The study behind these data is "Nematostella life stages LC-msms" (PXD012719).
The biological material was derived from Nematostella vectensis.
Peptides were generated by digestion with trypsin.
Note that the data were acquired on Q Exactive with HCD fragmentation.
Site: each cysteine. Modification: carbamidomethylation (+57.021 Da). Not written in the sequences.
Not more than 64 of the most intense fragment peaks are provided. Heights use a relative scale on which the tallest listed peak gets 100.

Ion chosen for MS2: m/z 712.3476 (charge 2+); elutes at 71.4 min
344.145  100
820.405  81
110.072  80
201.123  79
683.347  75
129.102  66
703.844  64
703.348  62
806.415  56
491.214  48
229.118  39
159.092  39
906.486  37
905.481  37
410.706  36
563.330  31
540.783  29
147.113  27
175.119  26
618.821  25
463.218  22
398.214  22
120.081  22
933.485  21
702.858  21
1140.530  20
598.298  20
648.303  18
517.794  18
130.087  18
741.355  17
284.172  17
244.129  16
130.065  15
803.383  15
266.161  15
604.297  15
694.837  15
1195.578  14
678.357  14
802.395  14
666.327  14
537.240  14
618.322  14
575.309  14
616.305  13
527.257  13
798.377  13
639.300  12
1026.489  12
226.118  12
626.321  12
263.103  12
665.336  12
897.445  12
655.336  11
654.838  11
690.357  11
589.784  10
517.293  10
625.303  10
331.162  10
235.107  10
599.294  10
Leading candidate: DIDFLHGVENHK (90%)
Modified residues: none; Formula: C63H94N18O20; Mass error: -6.0 ppm; Intensity explained: 71%; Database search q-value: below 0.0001; From protein: Inosine-5'-monophosphate dehydrogenase (NEMVEDRAFT_v1g177384, A7RG06); Taxon: Nematostella vectensis; Observed mass: 1422.681 Da
Interpreted peaks: 110.072 -> immonium H, 120.081 -> immonium F, 129.102 -> y1-H2O, 130.087 -> y1-NH3, 147.113 -> y1, 201.123 -> a2, 229.118 -> b2, 235.107 -> DF-CO internal, 263.103 -> DF internal, 266.161 -> y2-H2O, 284.172 -> y2, 344.145 -> b3, 398.214 -> y3, 410.706 -> y7^2, 463.218 -> a4, 491.214 -> b4, 527.257 -> y4, 540.783 -> y9^2, 589.784 -> y10-NH3^2, 598.298 -> y10^2, 604.297 -> b5, 626.321 -> y5, 639.300 -> b11^2, 654.838 -> y11^2, 655.336 -> y11^2+i, 665.336 -> y6-H2O, 666.327 -> y6-NH3, 683.347 -> y6, 703.348 -> p-H2O^2, 703.844 -> p-NH3^2, 741.355 -> b6, 798.377 -> b7, 802.395 -> y7-H2O, 803.383 -> y7-NH3, 820.405 -> y7, 897.445 -> b8, 933.485 -> y8, 1026.489 -> b9, 1140.530 -> b10, 1195.578 -> y10